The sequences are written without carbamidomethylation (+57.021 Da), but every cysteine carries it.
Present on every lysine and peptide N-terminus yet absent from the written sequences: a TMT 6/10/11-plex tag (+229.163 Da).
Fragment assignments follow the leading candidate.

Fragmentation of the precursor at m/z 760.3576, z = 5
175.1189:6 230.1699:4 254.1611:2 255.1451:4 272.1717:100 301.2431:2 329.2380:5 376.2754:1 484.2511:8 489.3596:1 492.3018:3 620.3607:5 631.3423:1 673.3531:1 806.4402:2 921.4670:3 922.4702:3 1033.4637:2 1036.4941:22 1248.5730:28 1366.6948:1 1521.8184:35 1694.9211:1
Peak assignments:
ion	m/z
whole tag	230.17
y1	376.28
b4	631.34
Top candidate: LCGACGNFDGDQTNDWHDSQEKPAMEK (uncertain)
Precursor neutral mass: 3796.752 Da

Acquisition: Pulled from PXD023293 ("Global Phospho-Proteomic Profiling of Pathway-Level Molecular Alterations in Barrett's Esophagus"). The sample derives from Homo sapiens. Sample details: material: esophageal biopsy; multiplexed: Barrett's esophagus, paired adjacent normal and non-Barrett's control biopsies. Digestion was done with trypsin. The instrument in this experiment was Q Exactive HF-X. Where isotope peaks gave a fragment's charge, it was converted to its singly charged m/z.